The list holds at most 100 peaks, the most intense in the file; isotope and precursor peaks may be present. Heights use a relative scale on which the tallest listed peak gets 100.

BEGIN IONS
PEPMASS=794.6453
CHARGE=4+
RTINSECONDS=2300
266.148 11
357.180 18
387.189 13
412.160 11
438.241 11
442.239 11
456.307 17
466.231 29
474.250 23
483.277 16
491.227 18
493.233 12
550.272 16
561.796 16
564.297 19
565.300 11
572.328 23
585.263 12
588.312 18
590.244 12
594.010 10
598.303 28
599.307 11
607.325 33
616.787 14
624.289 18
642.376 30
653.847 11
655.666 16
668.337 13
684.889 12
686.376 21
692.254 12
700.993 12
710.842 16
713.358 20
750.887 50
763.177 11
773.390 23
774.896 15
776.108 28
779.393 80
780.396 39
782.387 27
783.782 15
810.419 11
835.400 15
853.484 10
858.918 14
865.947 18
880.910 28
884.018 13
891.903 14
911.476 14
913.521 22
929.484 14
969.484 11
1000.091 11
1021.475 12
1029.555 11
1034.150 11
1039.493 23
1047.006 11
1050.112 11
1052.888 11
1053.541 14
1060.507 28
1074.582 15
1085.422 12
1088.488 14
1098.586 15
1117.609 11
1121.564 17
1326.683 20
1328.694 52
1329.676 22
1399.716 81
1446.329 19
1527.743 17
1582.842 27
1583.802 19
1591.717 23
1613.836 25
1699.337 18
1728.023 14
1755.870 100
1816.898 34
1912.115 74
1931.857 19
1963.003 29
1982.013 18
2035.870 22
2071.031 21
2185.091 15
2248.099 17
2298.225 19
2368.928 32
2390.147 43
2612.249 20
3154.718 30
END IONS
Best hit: QKTGLDSPTGIDFSDITAN[Deamidated]SFTVHWIAPR, likely
Marked peaks: 357.180 b7-NH3++ | 387.189 int. TGLD | 598.303 b12-H2O++ | 607.325 y10++ | 642.376 y5 | 713.358 b7-NH3 | 750.887 y13++ | 1039.493 y18++ | 1098.586 b11 | 1328.694 y11 | 1399.716 y12 | 1613.836 y14 | 1963.003 y17 | 2248.099 y20

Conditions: Organism: Homo sapiens. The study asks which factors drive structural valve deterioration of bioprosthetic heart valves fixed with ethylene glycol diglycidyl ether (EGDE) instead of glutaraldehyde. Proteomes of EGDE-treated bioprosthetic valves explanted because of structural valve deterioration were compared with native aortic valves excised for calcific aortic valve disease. The protease used was trypsin. The instrument in this experiment was maXis.